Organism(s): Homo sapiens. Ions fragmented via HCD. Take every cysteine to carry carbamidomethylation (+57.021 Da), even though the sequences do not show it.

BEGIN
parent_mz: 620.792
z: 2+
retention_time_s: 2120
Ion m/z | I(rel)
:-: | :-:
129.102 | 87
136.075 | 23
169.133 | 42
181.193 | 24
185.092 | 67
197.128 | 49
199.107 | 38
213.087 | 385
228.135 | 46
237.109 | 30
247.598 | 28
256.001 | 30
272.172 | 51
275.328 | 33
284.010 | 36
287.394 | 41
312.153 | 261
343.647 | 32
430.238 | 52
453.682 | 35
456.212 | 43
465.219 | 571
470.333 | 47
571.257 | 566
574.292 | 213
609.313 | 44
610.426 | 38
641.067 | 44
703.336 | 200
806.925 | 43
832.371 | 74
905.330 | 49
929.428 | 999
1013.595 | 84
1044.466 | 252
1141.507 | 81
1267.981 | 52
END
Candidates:
1. VPDPEEGSSAPR: 99%
Modifications: none
Formula: C51H81N15O21
Matched intensity: 82%
Protein: Centrosomal AT-AC splicing factor (CENATAC, Q86UT8)
Location: 175-186
Order not fixed by the main ion series: G7-S8, S9-A10, P11-R12
Marked peaks: 169.133 (a2), 185.092 (internal PD-CO), 197.128 (b2), 213.087 (internal PD), 272.172 (y2), 312.153 (b3), 430.238 (y4), 456.212 (y9-H2O²⁺), 465.219 (y9²⁺), 571.257 (y11²⁺), 574.292 (y6), 703.336 (y7), 832.371 (y8), 929.428 (y9), 1044.466 (y10), 1141.507 (y11)